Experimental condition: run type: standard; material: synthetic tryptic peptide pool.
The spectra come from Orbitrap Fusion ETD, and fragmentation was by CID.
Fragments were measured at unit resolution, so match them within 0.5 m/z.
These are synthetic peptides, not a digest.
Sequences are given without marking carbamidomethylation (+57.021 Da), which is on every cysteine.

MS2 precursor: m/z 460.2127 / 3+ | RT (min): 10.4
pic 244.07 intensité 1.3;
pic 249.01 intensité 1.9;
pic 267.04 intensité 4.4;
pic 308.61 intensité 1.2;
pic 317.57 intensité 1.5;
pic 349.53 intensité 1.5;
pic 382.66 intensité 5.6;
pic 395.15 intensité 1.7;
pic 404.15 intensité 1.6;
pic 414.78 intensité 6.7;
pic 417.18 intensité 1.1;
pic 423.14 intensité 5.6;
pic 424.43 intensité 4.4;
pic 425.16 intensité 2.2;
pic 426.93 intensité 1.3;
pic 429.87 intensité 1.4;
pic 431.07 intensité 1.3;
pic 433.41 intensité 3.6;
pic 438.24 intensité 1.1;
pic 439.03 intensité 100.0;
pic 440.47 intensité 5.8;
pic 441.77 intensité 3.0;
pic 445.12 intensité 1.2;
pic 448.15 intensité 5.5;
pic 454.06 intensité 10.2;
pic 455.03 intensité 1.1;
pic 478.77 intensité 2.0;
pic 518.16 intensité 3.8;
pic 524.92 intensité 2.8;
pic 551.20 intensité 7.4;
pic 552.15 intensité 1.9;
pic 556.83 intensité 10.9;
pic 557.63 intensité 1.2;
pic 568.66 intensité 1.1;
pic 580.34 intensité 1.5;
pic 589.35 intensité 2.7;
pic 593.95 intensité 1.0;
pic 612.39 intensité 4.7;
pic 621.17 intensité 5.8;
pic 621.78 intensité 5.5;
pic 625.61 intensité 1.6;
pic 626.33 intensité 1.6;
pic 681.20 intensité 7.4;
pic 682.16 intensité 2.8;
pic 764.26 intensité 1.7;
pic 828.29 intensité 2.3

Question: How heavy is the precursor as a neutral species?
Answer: Neutral mass = 3 × (m/z − 1.00728) = 1377.616 Da.

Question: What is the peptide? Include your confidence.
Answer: HEGVKM[Oxidation]YNCPK (prob. 0.99)

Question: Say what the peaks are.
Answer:
556.83,y9++
454.06,precursor-H2O+++
551.20,b5
681.20,y5
621.17,y10++
423.14,b4
267.04,b2
518.16,y4
682.16,y5 M+1
828.29,y6
478.77,y7++
552.15,b5 M+1

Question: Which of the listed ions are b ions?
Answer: b2, b4 and b5.

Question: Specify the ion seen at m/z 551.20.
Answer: Ion: b5. m/z: 551.20. Corresponds to the first 5 residues (HEGVK), charge 1+.

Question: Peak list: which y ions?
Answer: y4, y5, y6, y7, y9 and y10.